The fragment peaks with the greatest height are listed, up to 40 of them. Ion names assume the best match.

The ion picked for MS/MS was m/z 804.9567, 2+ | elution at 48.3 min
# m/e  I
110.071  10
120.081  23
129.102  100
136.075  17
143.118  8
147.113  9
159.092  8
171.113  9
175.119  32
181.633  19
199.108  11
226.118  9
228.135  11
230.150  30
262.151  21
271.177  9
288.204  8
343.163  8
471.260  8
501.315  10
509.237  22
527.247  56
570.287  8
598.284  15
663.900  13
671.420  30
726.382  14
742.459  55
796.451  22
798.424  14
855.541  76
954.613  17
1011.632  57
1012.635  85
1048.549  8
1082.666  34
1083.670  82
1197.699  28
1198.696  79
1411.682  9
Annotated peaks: {"143.118": "internal-GL-CO", "171.113": "internal-GL", "175.119": "y1+", "228.135": "internal-LN", "230.150": "internal-TK", "271.177": "y2-NH3+", "288.204": "y2+", "343.163": "internal-DAGV", "501.315": "y4+", "509.237": "b5-H2O+", "527.247": "b5+", "570.287": "a6+", "598.284": "b6+", "671.420": "y6+", "742.459": "y7+", "796.451": "p-NH3++", "855.541": "y8+", "954.613": "y9+", "1011.632": "y10+", "1082.666": "y11+", "1197.699": "y12+"}
Top hit: [-17.0265]-QATKDAGVIAGLNVLR 99%
Modified residues: cyclisation to pyroglutamate on the N-terminus | Explained intensity: 50% | Bond coverage: 10 of 15 | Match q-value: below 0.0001 | Neutral mass: 1607.899 Da

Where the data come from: The sample was obtained from Mus musculus. Conditions of this sample: material: keratinocytes; genotype: Cre-inducible TurboID-MAP3K1 transgenic. Proteolytic enzyme: trypsin. Spectra from Orbitrap Eclipse, fragmentation method HCD.